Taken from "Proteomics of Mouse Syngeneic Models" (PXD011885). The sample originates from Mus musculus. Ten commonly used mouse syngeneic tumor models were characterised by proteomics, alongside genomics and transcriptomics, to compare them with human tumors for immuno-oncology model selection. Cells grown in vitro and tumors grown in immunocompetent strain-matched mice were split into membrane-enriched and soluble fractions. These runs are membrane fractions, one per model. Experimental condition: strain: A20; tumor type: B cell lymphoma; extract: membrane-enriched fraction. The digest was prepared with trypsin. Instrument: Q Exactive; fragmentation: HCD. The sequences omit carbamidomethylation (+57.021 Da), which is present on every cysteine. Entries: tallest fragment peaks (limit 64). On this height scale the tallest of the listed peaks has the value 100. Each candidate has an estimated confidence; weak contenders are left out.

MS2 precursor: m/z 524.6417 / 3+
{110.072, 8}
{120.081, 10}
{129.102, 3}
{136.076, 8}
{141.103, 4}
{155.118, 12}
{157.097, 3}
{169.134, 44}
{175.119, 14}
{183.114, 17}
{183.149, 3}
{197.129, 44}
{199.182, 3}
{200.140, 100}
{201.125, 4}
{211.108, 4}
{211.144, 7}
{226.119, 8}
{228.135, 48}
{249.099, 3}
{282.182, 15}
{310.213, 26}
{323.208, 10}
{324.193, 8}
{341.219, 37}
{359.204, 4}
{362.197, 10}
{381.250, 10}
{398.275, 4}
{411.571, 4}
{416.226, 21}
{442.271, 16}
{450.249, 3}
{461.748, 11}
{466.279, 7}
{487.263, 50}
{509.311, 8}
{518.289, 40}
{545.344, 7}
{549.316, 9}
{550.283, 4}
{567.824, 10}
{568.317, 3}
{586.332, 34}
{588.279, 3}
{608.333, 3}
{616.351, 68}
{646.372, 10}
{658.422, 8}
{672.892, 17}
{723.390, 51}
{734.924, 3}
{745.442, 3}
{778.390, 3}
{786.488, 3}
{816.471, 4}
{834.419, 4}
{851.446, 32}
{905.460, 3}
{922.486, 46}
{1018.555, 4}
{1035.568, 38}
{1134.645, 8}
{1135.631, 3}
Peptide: NLLPVLAQHVAGPSR [firm]
Modifications: none
Share of listed intensity explained: 83%
Backbone bonds with an ion: 12 of 14
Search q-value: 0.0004
Protein: Myb-binding protein 1A (Mybbp1a, Q7TPV4)
Organism: Mus musculus
Measured neutral mass: 1570.903 Da
Fragment annotation: 200.140 = a2, 616.351 = y12++, 723.390 = y7, 487.263 = y5, 228.135 = b2, 922.486 = y9, 169.134 = internal PV-CO, 197.129 = internal PV, 518.289 = y10++, 1035.568 = y10, 341.219 = b3, 586.332 = y6, 851.446 = y8, 310.213 = internal LPV, 416.226 = y4, 672.892 = y13++, 175.119 = y1, 461.748 = y9++, 381.250 = internal PVLA, 646.372 = internal PVLAQH, 362.197 = y7++, 567.824 = y11++, 323.208 = b3-H2O, 1134.645 = y11, 509.311 = internal PVLAQ, 226.119 = internal AGP, 110.072 = immonium H, 324.193 = b3-NH3, 211.144 = internal LP, 211.108 = b2-NH3, 834.419 = y8-NH3, 359.204 = y3, 568.317 = y6-H2O, 183.149 = internal LP-CO, 450.249 = internal LAQH, 905.460 = y9-NH3